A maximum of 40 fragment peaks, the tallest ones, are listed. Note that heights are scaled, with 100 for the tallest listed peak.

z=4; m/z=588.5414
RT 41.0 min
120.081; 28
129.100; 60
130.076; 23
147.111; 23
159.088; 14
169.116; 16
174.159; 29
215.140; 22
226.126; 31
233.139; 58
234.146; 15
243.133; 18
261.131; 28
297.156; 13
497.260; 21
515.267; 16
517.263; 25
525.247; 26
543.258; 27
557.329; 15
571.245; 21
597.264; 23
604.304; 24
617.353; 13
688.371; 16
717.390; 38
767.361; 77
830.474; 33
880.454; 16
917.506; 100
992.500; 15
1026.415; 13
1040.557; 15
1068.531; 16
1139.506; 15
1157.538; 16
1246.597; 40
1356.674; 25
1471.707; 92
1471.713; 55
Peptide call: THDVSGLGLPQAMGHEMSGIVSK [90%]
Formula: C99H163N29O33S2
Calculated mass: 2350.1410 Da
Precursor mass error: -1.9 ppm
Intensity explained: 29%
Observed mass: 2350.136 Da
Residues the ladder does not order: T1-G6, L7-G8, P10-Q11, A12-V21
Annotated peaks: y14 1471.707 | b8 767.361 | y12 1246.597 | y1 147.111 | b6 597.264 | y4-NH3^2+ 215.140 | b9 880.454 | y11-H2O 1157.538 | y2 234.146 | internal PQA 297.156

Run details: Digestion: trypsin.